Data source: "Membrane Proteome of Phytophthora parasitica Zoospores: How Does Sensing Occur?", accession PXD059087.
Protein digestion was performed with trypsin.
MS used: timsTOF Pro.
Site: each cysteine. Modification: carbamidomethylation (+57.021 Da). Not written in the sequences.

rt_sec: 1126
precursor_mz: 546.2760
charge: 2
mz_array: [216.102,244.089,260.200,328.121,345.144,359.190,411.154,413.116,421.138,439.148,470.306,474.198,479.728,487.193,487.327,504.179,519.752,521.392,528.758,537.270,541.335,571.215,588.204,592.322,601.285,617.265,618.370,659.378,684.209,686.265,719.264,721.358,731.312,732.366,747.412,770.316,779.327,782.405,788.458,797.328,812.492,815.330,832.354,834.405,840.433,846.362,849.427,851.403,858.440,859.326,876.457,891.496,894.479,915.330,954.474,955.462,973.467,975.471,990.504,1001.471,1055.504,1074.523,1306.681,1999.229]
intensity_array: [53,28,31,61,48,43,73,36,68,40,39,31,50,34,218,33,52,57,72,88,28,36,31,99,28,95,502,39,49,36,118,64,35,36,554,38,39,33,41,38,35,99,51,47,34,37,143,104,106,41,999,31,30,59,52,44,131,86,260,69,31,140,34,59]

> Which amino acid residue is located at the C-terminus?
Lysine [K].

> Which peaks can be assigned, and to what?
  260.20 y_2 +LK
  487.33 y_4 +NI
  618.37 y_5 +M
  747.41 y_6 +E
  876.46 y_7 +E
  990.50 y_8 +N
  216.10 b_2 +TN
  345.14 b_3 +E
  719.26 b_6 +EMN
  832.35 b_7 +I
  470.31 y_4-17
  858.44 y_7-18
  973.47 y_8-17
  328.12 b_3-17
  588.20 b_5-17
  815.33 b_7-17
  537.27 precursor-18^2+
  504.18 int(NEEM)

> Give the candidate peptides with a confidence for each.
{"TNEEMNILK": 0.99}

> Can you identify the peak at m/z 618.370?
It is y_5 at m/z 618.370: the last 5 residues (MNILK), charge 1+.

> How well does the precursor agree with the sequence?
The deviation from the calculated m/z of 546.2737 is +4.2 ppm.